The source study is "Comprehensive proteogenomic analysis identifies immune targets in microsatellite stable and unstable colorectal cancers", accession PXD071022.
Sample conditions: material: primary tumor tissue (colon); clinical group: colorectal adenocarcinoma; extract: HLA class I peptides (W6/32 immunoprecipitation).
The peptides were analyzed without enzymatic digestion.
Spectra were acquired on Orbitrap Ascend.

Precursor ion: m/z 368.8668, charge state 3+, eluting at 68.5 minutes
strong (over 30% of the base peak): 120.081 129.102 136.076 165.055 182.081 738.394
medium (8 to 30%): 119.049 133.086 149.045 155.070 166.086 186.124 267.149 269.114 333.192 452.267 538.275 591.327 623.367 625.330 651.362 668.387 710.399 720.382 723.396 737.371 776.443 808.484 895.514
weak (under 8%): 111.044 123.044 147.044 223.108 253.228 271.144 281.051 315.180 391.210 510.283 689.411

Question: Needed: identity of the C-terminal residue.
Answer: Tyrosine, symbol Y.

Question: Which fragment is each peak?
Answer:
- 182.081: y1 +Y
- 269.114: y2 +S
- 625.330: y5 +SRL
- 186.124: b2 +GK
- 333.192: b3 +F
- 723.396: b6 +FSR
- 315.180: b3-H2O
- 391.210: internal-FSR
- 538.275: internal-FFSR
- 120.081: immonium F
- 136.076: immonium Y

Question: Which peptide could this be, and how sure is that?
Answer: GKFFSRLSY (secure)